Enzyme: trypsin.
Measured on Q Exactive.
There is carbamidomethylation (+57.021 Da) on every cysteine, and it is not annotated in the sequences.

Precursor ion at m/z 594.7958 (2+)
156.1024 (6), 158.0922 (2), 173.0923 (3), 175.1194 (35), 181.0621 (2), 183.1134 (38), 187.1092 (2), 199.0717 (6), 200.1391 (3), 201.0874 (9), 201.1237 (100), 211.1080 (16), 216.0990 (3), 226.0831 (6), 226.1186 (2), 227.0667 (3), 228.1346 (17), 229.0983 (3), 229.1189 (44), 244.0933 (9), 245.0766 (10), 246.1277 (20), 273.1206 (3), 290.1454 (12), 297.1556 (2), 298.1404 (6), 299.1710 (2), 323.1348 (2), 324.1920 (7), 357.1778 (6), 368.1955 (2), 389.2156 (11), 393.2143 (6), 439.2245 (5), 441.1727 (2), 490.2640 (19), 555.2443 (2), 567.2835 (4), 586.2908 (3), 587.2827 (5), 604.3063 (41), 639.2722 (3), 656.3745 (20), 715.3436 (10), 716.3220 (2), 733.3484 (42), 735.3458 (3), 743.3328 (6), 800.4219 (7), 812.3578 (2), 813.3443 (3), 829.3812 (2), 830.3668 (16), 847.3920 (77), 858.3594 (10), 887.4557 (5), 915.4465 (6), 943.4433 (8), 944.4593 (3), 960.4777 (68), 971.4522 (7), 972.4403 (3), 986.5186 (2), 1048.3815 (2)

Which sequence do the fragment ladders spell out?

For the precursor at m/z 594.7958 in charge state 2+, the neutral mass is 1187.577 Da.

y series from the C-terminal end, starting value H2O + H+ (19.018):
y1 175.1194: +156.1016 = R
y2 290.1454: +115.0260 = D
y3 389.2156: +99.0702 = V
y4 490.2640: +101.0484 = T
y5 604.3063: +114.0423 = N
y6 733.3484: +129.0421 = E
y7 847.3920: +114.0436 = N
y8 960.4777: +113.0857 = L/I
How far from the last y ion to MH+? 228.11 = a gap that fits D + L/I, or E + V, or M + P (order open)

Together the steps give {228.11}LNENTVDR, with each open stretch written as its mass. Read L as L or I.

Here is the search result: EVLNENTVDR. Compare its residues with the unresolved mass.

Gap 228.11 -> EV (228.111)
The whole peptide comes to 1187.578 Da, against 1187.577 measured.

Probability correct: 99%
Ion assignments:
mz,ion
175.1194,y1+
290.1454,y2+
389.2156,y3+
490.2640,y4+
604.3063,y5+
733.3484,y6+
847.3920,y7+
960.4777,y8+
229.1189,b2+
158.0922,y1-NH3+
273.1206,y2-NH3+
587.2827,y5-NH3+
715.3436,y6-H2O+
716.3220,y6-NH3+
829.3812,y7-H2O+
830.3668,y7-NH3+
943.4433,y8-NH3+
211.1080,b2-H2O+
324.1920,b3-H2O+
439.2245,b4-NH3+
567.2835,b5-H2O+
201.1237,a2+
200.1391,LN-CO internal
216.0990,NT internal
226.0831,NE-H2O internal
228.1346,LN internal
244.0933,NE internal
357.1778,LNE internal